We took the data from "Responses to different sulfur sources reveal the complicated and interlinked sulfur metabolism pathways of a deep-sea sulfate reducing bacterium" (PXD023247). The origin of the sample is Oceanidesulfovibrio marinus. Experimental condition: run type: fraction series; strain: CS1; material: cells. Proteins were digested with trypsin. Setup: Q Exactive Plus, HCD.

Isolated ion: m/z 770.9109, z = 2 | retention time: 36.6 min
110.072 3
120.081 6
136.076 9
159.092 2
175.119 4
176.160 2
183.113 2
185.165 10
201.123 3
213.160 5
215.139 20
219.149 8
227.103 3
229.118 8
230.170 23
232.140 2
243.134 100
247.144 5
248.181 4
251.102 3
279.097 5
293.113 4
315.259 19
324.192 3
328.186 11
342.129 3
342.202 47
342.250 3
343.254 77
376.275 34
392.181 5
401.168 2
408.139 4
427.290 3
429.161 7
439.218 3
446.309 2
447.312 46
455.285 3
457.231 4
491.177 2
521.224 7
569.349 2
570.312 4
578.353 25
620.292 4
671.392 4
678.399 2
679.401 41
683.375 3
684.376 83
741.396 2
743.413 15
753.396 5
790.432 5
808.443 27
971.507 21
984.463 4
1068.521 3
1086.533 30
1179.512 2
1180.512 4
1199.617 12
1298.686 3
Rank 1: IEVIDYETMAK(tmt)
Certainty: 99%
Elemental formula: C66[13C]4H114N13[15N]O22S
Explained intensity: 64%
Backbone bonds with an ion: 9 of 10
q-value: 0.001
From protein: Pyruvate:ferredoxin oxidoreductase (nifJ, A0ABX6NC80)
Location: 183-193
Species: Oceanidesulfovibrio marinus
Order not shown by the fragments: I1-E2
Interpreted peaks: 376.275 = y1; 447.312 = y2; 578.353 = y3; 679.401 = y4; 808.443 = y5; 971.507 = y6; 1086.533 = y7; 1199.617 = y8; 1298.686 = y9; 243.134 = b2; 342.202 = b3; 455.285 = b4; 570.312 = b5; 790.432 = y5-18; 1068.521 = y7-18; 324.192 = b3-18; 215.139 = a2; 427.290 = a4; 185.165 = internal VI-28; 201.123 = internal EV-28; 213.160 = internal VI; 229.118 = internal EV; 251.102 = internal DY-28; 279.097 = internal DY; 293.113 = internal YE; 328.186 = internal VID; 392.181 = internal IDY; 408.139 = internal DYE; 457.231 = internal EVID; 521.224 = internal IDYE; 136.076 = imm. Y; 230.170 = tag ion